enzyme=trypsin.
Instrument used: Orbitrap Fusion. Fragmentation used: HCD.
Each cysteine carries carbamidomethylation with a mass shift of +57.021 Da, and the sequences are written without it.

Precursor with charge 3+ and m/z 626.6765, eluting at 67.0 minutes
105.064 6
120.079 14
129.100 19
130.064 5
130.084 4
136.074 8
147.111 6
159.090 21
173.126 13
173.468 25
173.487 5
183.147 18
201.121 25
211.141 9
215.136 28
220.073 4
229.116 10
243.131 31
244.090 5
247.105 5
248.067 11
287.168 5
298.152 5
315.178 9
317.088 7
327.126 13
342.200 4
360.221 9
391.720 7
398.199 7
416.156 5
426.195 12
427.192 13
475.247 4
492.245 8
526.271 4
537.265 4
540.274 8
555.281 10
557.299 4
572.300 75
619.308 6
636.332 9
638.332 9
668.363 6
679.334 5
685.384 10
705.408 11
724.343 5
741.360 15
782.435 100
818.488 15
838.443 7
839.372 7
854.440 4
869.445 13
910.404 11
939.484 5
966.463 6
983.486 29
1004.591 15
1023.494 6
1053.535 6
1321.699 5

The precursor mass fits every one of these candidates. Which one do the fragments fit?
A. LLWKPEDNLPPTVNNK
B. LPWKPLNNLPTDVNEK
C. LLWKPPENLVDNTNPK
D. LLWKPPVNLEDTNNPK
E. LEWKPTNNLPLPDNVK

Answer: E
Compare the matched b and y ions: 1 for A, 2 for B, 1 for C, 1 for D and 13 for E.

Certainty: very high
Annotated peaks:
mz,ion
129.100,y1-H2O+
130.084,y1-NH3+
147.111,y1+
159.090,imm(W)
183.147,int. LP-CO
211.141,int. LP
215.136,a2+
243.131,b2+
315.178,int. WK
327.126,int. PDN
360.221,y3+
391.720,y7++
426.195,int. PDNV
427.192,int. PTNN
475.247,y4+
492.245,b8++
537.265,int. PLPDN
540.274,b4-NH3+
557.299,b4+
572.300,y5+
636.332,int. PLPDNV
685.384,y6+
782.435,y7+
869.445,b7+
966.463,b8-NH3+
983.486,b8+
1321.699,y12+